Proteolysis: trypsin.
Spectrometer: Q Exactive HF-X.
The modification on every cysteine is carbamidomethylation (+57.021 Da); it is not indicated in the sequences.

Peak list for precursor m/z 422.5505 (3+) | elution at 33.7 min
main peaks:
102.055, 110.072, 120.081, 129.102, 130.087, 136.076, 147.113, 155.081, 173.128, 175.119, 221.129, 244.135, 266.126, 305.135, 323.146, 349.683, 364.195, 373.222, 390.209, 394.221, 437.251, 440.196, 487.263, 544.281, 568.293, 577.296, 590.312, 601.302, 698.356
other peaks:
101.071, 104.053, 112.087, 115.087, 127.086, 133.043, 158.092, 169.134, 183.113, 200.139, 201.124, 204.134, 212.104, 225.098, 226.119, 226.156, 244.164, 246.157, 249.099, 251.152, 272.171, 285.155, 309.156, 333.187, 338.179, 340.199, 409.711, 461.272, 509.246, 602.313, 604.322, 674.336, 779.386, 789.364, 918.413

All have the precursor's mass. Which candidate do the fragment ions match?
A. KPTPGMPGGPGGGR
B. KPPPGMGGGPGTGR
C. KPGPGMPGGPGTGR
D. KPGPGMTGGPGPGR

C, peptide KPGPGMPGGPGTGR.

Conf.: secure, 99%
Explained peaks: immonium M at 104.053; immonium R-NH3 at 112.087; y1-NH3 at 158.092; y1 at 175.119; int(GPG) at 212.104; b2 at 226.156; y5^2 at 244.135; int(PGPG) at 309.156; y3 at 333.187; y8^2 at 349.683; y4 at 390.209; b5 at 437.251; int(PGPGM) at 440.196; y5 at 487.263; b12-NH3^2 at 509.246; y6 at 544.281; b6 at 568.293; y7 at 601.302; y8 at 698.356; b9 at 779.386